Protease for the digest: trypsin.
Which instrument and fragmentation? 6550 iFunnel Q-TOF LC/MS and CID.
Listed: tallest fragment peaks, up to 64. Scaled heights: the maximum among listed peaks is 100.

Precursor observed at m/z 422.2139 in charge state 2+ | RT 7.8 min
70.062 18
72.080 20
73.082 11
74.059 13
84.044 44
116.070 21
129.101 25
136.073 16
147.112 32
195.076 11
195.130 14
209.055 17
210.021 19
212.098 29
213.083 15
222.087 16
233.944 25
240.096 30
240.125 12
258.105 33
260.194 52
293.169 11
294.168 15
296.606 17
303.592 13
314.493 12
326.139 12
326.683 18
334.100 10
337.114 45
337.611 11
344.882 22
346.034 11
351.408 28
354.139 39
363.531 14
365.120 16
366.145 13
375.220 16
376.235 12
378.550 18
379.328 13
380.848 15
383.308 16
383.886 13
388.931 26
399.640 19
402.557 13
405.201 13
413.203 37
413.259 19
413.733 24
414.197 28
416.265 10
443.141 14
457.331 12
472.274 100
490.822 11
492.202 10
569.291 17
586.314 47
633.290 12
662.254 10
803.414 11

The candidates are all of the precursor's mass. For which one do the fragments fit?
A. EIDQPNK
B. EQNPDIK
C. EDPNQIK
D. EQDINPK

Final answer: B, EQNPDIK. b and y ion matches: 1 for A, 6 for B, 2 for C and 3 for D.

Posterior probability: 0.99
What each peak is: P immonium 70.062, E-H2O immonium 84.044, y1-H2O 129.101, y1 147.112, b2-H2O 240.096, b2 258.105, y2 260.194, b3-H2O 354.139, y3 375.220, precursor-H2O^2 413.203, y4 472.274, y5-NH3 569.291, y5 586.314